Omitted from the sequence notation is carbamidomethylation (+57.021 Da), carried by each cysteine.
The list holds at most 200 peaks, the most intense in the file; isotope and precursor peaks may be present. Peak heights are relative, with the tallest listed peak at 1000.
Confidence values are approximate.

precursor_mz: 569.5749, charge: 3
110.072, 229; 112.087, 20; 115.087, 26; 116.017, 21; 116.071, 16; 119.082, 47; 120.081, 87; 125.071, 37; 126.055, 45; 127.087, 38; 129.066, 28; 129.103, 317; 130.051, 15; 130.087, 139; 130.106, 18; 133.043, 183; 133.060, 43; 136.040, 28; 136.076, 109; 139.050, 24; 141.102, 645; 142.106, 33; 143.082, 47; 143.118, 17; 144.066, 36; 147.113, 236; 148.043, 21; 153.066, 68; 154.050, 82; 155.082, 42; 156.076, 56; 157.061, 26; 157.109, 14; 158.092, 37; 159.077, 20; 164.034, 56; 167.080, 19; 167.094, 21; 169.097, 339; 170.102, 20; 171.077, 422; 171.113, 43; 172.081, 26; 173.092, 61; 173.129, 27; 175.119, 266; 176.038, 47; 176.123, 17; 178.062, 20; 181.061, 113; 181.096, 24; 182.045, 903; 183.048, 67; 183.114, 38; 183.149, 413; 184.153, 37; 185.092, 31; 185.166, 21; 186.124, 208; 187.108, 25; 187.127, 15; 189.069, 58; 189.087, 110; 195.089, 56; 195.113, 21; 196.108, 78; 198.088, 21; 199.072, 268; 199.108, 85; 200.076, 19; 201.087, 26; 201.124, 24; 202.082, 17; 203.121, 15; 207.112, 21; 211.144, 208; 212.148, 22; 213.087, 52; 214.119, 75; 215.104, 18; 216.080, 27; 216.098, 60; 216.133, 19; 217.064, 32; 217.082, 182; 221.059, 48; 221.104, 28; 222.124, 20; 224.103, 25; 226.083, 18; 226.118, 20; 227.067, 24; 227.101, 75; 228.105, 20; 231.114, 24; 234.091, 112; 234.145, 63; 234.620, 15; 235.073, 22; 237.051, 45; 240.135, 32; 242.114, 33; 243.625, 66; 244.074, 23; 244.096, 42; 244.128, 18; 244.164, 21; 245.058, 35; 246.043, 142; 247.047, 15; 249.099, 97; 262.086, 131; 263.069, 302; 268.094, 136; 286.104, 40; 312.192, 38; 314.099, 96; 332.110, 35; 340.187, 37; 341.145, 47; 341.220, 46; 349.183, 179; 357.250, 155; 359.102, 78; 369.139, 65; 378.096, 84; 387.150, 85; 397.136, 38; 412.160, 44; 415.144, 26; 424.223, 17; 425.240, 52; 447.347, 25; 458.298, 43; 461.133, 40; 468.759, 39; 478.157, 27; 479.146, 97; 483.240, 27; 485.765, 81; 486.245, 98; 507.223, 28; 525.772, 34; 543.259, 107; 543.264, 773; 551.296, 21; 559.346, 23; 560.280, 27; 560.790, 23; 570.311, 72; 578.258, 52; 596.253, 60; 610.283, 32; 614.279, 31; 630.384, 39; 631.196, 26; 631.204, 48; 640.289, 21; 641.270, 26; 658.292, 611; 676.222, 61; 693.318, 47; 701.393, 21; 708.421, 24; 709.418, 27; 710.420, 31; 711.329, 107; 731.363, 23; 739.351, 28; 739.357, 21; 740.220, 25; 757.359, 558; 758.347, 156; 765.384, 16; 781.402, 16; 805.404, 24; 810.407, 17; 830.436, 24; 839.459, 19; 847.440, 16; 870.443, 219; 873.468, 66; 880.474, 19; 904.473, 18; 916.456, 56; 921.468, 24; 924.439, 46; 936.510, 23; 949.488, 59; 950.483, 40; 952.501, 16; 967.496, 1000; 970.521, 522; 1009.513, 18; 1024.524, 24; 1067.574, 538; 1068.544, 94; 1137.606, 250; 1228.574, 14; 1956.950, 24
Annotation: 175.119 y1 +R, 349.183 y3 +SS, 486.245 y4 +H, 243.625 y4++, 543.264 y5 +G, 658.292 y6 +N(deam), 757.359 y7 +V, 870.443 y8 +I, 967.496 y9 +P, 1068.544 y10 +T, 1228.574 y11 +C, 263.069 b2 +DM(ox), 378.096 b3 +D, 479.146 b4 +T, 740.220 b6 +CT, 157.109 y1-H2O, 158.092 y1-NH3, 234.620 y4-H2O++, 641.270 y6-NH3, 739.351 y7-H2O, 949.488 y9-H2O, 525.772 y10-H2O++, 199.072 b2-CH4SO, 245.058 b2-H2O, 314.099 b3-CH4SO, 415.144 b4-CH4SO, 461.133 b4-H2O, 676.222 b6-CH4SO, 235.073 a2, 312.192 int TPI, 425.240 int PIVN(deam), 478.157 int DTCT, 110.072 immonium H, 112.087 immonium R-NH3, 133.043 immonium C(cam), 176.123 y1 M+1, 200.076 b2-CH4SO M+1, 244.128 y4++ M+1, 950.483 y9-H2O M+1
Candidate peptides:
* DM(ox)DTCTPIVN(deam)GHSSR (confidence 0.99)
Modifications: oxidation on M2 and deamidation on N10
Precursor error: -0.4 ppm
Residues the ladder does not order: D1-M2

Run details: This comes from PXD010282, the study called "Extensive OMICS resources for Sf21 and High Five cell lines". Species listed for the study: Spodoptera frugiperda and Trichoplusia ni. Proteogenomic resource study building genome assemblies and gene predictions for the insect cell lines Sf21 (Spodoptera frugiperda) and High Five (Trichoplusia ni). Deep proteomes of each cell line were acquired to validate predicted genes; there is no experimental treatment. Sample details: strain: Sf21; material: cells; extract: tryptic peptides, high pH reversed-phase prefractionated; method: MaxQuant Andromeda peak list, HCD FTMS. The digestion used trypsin. Fragment peaks have been charge-reduced to 1+ wherever their charge could be determined.